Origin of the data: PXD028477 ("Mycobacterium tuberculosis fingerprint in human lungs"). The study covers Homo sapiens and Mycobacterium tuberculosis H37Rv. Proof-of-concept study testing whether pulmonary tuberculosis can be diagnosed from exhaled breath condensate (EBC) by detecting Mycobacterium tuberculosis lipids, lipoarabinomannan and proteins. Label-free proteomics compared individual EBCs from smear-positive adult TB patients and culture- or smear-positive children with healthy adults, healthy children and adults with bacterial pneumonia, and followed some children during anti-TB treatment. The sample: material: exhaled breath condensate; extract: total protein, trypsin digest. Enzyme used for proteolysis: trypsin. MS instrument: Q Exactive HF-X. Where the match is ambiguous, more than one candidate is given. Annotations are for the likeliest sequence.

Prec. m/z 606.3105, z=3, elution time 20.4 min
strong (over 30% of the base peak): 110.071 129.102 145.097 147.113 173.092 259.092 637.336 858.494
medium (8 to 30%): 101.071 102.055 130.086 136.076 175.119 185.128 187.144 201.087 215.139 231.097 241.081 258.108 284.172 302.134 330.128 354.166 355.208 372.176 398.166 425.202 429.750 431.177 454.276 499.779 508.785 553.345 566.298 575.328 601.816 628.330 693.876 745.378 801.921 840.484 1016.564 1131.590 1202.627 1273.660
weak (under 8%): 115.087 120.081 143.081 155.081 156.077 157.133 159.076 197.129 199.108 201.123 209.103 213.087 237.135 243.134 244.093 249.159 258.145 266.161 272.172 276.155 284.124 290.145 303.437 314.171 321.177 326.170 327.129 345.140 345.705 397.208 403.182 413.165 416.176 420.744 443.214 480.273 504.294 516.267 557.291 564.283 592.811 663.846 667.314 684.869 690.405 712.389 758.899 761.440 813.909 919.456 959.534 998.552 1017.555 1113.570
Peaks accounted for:
- Imm-E, 102.055
- Imm-H, 110.071
- internal-AA-CO, 115.087
- y(1)-H2O, 129.102
- y(1)-NH3, 130.086
- internal-AA, 143.081
- a(2), 145.097
- y(1), 147.113
- b(2)-H2O, 155.081
- internal-IA-CO, 157.133
- internal-GT, 159.076
- b(2), 173.092
- internal-IA, 185.128
- internal-TP, 199.108
- internal-AE, 201.087
- internal-AH, 209.103
- internal-EI-CO, 215.139
- internal-EE-CO, 231.097
- internal-HV, 237.135
- internal-EE-H2O, 241.081
- internal-EI, 243.134
- internal-ADG, 244.093
- internal-AAD, 258.108
- internal-EE, 259.092
- y(2)-H2O, 266.161
- b(3)-H2O, 284.124
- y(2), 284.172
- b(3), 302.134
- internal-EIA, 314.171
- internal-AEE, 330.128
- internal-ADGT, 345.140
- y(6)^2+, 345.705
- internal-EEI-H2O, 354.166
- y(3), 355.208
- internal-EEI, 372.176
- a(4), 403.182
- b(4)-H2O, 413.165
- y(8)^2+, 429.750
- b(4), 431.177
- internal-AEEI, 443.214
- y(4), 454.276
- y(9)^2+, 480.273
- y(10)-H2O^2+, 499.779
- internal-PAHVV, 504.294
- y(10)^2+, 508.785
- y(5), 553.345
- y(11)-H2O^2+, 557.291
- y(11)^2+, 566.298
- internal-PAHVVA, 575.328
- y(12)-H2O^2+, 592.811
- y(12)^2+, 601.816
- y(13)-H2O^2+, 628.330
- y(13)^2+, 637.336
- y(14)-H2O^2+, 684.869
- y(6), 690.405
- y(14)^2+, 693.876
- y(7), 761.440
- y(16)-H2O^2+, 813.909
- y(8), 858.494
- y(9), 959.534
- y(10)-H2O, 998.552
- y(10), 1016.564
- y(11)-H2O, 1113.570
- y(11), 1131.590
- y(12), 1202.627
- y(13), 1273.660
Possible peptides:
1. TAEEIAADGTPAHVVAHK, probability 0.99
PTMs: none
Molecular formula: C78H125N23O27
Calculated mass: 1815.9115 Da
Matched intensity: 80%
Backbone bonds with an ion: 16 of 17
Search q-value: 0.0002
Protein match: Glucose-6-phosphate isomerase (pgi, P9WN69)
Location: 444-461
Organism: Mycobacterium tuberculosis
Neutral mass: 1815.910 Da
Order not shown by the fragments: T1-A2